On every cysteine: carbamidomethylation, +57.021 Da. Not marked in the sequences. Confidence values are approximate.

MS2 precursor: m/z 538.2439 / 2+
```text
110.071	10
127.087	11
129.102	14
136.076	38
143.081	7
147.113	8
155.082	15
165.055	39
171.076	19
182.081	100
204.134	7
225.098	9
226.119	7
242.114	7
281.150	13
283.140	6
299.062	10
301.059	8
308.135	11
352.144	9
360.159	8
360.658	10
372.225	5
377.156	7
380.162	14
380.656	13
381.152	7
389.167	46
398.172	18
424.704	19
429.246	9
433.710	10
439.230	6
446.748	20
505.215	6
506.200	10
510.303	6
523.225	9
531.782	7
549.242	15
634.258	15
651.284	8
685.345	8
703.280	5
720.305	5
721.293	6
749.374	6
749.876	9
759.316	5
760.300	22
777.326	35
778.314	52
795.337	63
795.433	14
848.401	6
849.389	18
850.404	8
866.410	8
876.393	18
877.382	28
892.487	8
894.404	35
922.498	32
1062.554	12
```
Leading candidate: QAGHEQSGVY
ID confidence: 99%
Mods: none; Formula: C45H66N14O17; Calculated mass: 1074.4730 Da; Error: +0.2 ppm; Explained intensity: 51%; Backbone bonds with an ion: 4 of 9; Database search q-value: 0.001; Protein: Angiopoietin-related protein 6 (ANGPTL6, Q8NI99); Order taken from the database: Q1-E5, S7-G8
Ion assignments: 182.081 is y1; 281.150 is y2; 523.225 is b5; 651.284 is b6; 795.337 is b8; 398.172 is b8^2; 894.404 is b9; 377.156 is b4-NH3; 505.215 is b5-H2O; 506.200 is b5-NH3; 634.258 is b6-NH3; 720.305 is b7-H2O; 721.293 is b7-NH3; 360.658 is b7-H2O^2; 777.326 is b8-H2O; 778.314 is b8-NH3; 389.167 is b8-H2O^2; 877.382 is b9-NH3; 866.410 is a9; 110.071 is H immonium; 136.076 is Y immonium

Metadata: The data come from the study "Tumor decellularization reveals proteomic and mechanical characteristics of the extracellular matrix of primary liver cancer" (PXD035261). Sample from Homo sapiens. Cleavage enzyme: trypsin. Mass spectrometer: Orbitrap Fusion Lumos. Fragmentation method: HCD.